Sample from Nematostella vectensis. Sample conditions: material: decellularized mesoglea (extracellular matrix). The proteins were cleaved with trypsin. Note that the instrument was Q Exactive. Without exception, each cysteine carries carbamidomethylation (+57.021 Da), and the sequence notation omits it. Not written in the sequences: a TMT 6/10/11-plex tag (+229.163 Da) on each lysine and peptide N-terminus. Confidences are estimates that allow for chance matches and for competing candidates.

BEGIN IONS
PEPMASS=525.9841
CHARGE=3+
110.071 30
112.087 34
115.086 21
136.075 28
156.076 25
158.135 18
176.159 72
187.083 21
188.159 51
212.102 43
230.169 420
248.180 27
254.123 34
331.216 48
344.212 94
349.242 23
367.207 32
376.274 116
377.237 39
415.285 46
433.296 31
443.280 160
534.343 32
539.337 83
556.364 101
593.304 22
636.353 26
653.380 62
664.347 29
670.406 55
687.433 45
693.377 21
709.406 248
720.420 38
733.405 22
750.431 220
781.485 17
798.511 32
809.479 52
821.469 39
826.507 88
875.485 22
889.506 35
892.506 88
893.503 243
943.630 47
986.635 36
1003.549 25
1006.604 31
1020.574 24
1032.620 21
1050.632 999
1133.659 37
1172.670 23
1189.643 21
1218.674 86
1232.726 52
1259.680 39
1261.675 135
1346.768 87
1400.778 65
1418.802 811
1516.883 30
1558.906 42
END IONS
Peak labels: y1 at 376.274, y2 at 539.337, y3 at 653.380, y4 at 750.431, y6 at 1020.574, y7 at 1133.659, y8 at 1232.726, b1 at 344.212, b2 at 443.280, b3 at 556.364, b4 at 670.406, b5 at 826.507, y3-NH3 at 636.353, y4-NH3 at 733.405, y4-NH3++ at 367.207, y5-NH3 at 889.506, y6-NH3 at 1003.549, b5-NH3 at 809.479, a2 at 415.285, a5 at 798.511, imm. R-NH3 at 112.087, imm. Y at 136.075, whole tag at 230.169
Candidates, best first:
  NVLNRPNYK: secure
Modified residues: only the fixed ones
Monoisotopic mass: 1574.9299 Da
Precursor mass error: +0.4 ppm
Matched intensity: 33%
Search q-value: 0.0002
Neutral mass: 1574.930 Da
Residues the ladder does not order: none